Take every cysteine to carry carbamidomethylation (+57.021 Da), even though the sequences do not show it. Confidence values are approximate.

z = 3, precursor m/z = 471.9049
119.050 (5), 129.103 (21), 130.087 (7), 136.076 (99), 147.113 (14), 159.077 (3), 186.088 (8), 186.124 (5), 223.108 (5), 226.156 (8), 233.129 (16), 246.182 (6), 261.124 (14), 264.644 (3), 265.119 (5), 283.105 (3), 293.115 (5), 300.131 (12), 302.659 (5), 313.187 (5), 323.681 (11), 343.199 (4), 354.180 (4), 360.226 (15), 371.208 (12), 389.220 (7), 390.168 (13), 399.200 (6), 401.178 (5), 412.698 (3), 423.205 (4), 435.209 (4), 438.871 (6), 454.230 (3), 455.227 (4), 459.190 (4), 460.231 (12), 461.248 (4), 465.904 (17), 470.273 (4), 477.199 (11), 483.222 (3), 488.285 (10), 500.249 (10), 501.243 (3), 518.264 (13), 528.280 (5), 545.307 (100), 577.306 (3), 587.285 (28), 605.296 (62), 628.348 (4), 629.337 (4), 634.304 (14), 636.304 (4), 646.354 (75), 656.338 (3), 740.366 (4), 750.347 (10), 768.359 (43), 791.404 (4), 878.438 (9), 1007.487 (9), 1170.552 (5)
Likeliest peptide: KPYESYTGQNVK
Conf.: 99%
Also possible: -
Mods: none; Elemental formula: C63H96N16O21; Matched intensity: 89%; Bond coverage: 10 of 11; Measured neutral mass: 1412.693 Da; Residues the ladder does not order: K1-P2
Identified fragments:
- y5, 545.307
- imm(Y), 136.076
- y6, 646.354
- b5, 605.296
- b6, 768.359
- b5-H2O, 587.285
- y1-H2O, 129.103
- parent-H2O(3+), 465.904
- int PY-CO, 233.129
- y3, 360.226
- b11(2+), 634.304
- int PY, 261.124
- y1, 147.113
- b4, 518.264
- int PYE, 390.168
- int GQN, 300.131
- b3-H2O, 371.208
- y6(2+), 323.681
- int PYES, 477.199
- b4-H2O, 500.249
- b6-H2O, 750.347
- y4, 488.285
- y9-H2O, 1007.487
- y8-H2O, 878.438
- b2, 226.156
- int GQ, 186.088
- b3, 389.220
- y1-NH3, 130.087
- y2, 246.182
- int GQNV, 399.200
- y5-NH3, 528.280
- int YT, 265.119
- y10-H2O, 1170.552
- int YE, 293.115
- int TGQN, 401.178
- y7-H2O, 791.404
- a6, 740.366
- y3-NH3, 343.199
- b7(2+), 435.209
- y4-H2O, 470.273
- y6-H2O, 628.348
- int TG, 159.077
- y5-NH3(2+), 264.644

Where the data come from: Organism(s): Homo sapiens. Fragmentation mode: HCD.